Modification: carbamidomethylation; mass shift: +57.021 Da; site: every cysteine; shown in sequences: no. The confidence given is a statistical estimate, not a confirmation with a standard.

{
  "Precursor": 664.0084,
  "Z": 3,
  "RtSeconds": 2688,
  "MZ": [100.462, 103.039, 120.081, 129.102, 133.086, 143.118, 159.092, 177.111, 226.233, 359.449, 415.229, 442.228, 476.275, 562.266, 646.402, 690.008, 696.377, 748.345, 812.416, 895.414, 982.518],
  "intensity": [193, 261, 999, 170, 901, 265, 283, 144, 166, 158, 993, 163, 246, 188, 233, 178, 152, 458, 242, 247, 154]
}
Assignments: y4+ = 415.229; y5+ = 562.266; y6+ = 748.345; y7+ = 895.414; b10+ = 982.518; y1-H2O+ = 129.102; a2+ = 143.118; internal PTDK = 442.228; imm F = 120.081; imm W = 159.092
First choice: GLPTDKIDAALFWM[+15.9949]PNGK (high)
Modified residues: oxidation on M14
Chemical formula: C91H140N22O26S
Calculated monoisotopic mass: 1989.0030 Da
Error: +0.2 ppm
Explained intensity: 58%
Species: Mus musculus
Order taken from the database: G1-A10, P15-K18

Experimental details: Sampled organism(s): Mus musculus. Recorded for this sample: strain: NIH3T3; material: cell lysate; extract: biotinylated 20(S)-hydroxycholesterol probe pulldown. The proteins underwent trypsin digestion. Fragmented using HCD.